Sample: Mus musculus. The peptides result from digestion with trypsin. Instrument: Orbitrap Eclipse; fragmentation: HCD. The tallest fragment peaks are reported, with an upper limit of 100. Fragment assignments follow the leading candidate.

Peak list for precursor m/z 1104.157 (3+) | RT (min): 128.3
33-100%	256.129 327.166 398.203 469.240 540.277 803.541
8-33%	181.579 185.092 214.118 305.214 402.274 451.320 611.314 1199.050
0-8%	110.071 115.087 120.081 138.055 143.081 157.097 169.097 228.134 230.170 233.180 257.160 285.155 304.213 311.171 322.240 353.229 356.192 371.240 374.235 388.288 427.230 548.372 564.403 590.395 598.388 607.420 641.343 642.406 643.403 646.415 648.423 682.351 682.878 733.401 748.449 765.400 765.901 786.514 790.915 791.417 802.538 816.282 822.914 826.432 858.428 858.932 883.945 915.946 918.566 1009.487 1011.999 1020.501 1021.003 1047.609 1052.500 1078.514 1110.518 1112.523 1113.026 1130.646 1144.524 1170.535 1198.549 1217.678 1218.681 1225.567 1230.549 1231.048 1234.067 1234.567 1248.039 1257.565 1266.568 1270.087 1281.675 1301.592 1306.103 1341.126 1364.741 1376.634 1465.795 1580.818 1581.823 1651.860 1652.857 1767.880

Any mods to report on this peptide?
Modified: yes (acetylation on the N-terminus, phosphorylation on S13, oxidation on M23 and a TMTpro tag on K29).

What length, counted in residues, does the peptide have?
29 residues.

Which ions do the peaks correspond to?
ion	m/z
y1	451.320
y2	607.420
y2^2	304.213
y4	803.541
y4^2	402.274
y5	918.566
y6	1047.609
y8	1281.675
y8^2	641.343
y10^2	765.400
y11^2	822.914
y12^2	858.428
y13^2	915.946
y15^2	1052.500
b2	185.092
b3	256.129
b4	327.166
b5	398.203
b6	469.240
b7	540.277
b8	611.314
b9	682.351
y2-NH3	590.395
y4-NH3	786.514
y7-CH4SO	1130.646
y8-CH4SO	1217.678
y9-CH4SO	1364.741
y10-CH4SO	1465.795
y10-CH4SO^2	733.401
y11-CH4SO	1580.818
y11-CH4SO^2	790.915
y12-CH4SO	1651.860
y12-CH4SO^2	826.432
y13-CH4SO^2	883.945
y15-CH4SO^2	1020.501
y17-H3PO4^2	1144.524
y19-H3PO4^2	1230.549
y21-H3PO4^2	1301.592
a2	157.097
a3	228.134
int AA-CO	115.087
int AA	143.081
int AAA	214.118
int AAAA	285.155
int PVR	353.229
imm F	120.081
cleaved tag	305.214
y10^2 isotope	765.901
y11-CH4SO^2 isotope	791.417
y15-CH4SO^2 isotope	1021.003
y8-CH4SO isotope	1218.681
y19-H3PO4^2 isotope	1231.048
y11-CH4SO isotope	1581.823
y12-CH4SO isotope	1652.857

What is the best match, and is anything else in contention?
  [Acetyl]-AAAAAAAAAAGDS[Phospho]DSWDADTFSM[Oxidation]EDPVRK[TMTpro], high, 95%

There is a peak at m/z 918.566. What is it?
The ion observed at m/z 918.566 is y5. It represents the last 5 residues (DPVRK), charge 1+.

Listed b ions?
b2, b3, b4, b5, b6, b7, b8 and b9.

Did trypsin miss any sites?
The chain stayed uncut after R28, which makes 1.